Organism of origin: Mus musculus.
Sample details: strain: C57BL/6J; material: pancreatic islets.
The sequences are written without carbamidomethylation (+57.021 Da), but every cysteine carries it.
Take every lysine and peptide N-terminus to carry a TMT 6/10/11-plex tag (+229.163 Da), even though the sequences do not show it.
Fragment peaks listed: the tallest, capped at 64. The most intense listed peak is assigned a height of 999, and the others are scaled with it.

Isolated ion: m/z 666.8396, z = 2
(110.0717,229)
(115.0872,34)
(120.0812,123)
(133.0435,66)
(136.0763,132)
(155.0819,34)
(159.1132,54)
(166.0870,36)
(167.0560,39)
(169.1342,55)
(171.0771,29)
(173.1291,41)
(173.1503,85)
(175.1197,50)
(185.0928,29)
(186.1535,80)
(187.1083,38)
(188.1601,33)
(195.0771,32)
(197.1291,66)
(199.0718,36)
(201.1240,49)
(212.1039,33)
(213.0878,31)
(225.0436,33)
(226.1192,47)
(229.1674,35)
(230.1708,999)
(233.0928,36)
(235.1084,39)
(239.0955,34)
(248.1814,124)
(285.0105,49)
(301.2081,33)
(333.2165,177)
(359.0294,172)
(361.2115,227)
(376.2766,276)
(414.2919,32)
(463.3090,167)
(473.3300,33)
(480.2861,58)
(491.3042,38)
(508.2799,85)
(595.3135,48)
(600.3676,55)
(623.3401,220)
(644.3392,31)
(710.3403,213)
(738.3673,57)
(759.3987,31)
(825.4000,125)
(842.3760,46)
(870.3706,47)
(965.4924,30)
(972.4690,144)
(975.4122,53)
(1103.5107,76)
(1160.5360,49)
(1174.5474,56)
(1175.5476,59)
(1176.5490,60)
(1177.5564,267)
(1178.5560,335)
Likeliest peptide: MFSN[Deamidated]CSK (prob. 0.99)
Chemical formula: C51[13C]8H95N11[15N]2O17S2 | Monoisotopic mass: 1331.6619 Da | Error: +2.0 ppm | Intensity explained: 50% | Source protein: Disintegrin and metalloproteinase domain-containing protein 17 (Adam17, Q9Z0F8) | Protein's organism: Mus musculus | Precursor neutral mass: 1331.665 Da | Stretches of unproven order: none
Peak identities: 120.0812 = imm(F) | 133.0435 = imm(C(cam)) | 230.1708 = intact tag | 333.2165 = a1 | 361.2115 = b1 | 376.2766 = y1 | 463.3090 = y2 | 480.2861 = a2 | 508.2799 = b2 | 595.3135 = b3 | 623.3401 = y3 | 710.3403 = b4 | 738.3673 = y4 | 825.4000 = y5 | 842.3760 = a5 | 870.3706 = b5 | 972.4690 = y6